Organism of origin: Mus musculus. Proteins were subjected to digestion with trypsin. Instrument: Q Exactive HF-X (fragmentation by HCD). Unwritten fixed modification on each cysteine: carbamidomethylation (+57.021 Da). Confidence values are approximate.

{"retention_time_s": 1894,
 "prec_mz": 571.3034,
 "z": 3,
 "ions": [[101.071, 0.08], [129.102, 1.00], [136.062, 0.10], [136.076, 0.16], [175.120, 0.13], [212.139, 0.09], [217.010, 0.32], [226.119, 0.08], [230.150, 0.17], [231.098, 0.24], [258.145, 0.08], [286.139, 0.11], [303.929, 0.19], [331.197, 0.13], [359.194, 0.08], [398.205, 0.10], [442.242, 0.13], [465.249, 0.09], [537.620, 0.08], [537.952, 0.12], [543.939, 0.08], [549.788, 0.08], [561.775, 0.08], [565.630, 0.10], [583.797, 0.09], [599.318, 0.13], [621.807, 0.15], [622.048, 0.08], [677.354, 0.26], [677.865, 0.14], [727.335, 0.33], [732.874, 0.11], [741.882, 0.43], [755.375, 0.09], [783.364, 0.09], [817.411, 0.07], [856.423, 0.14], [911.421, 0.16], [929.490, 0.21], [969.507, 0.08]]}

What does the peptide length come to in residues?
Residue count: 15.

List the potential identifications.
- TKEGVVEITGKHEER	very strong, 99%

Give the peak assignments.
{"175.12": "y1", "755.38": "y6", "856.42": "y7", "969.51": "y8", "549.79": "y9^2+", "599.32": "y10^2+", "677.35": "y12^2+", "741.88": "y13^2+", "537.62": "y14^3+", "230.15": "b2", "359.19": "b3", "258.15": "b5^2+", "732.87": "y13-H2O^2+", "212.14": "b2-H2O", "398.21": "b4-H2O", "331.20": "a3", "565.63": "p-NH3^3+", "286.14": "int EGV", "537.95": "y14^3+ M+1"}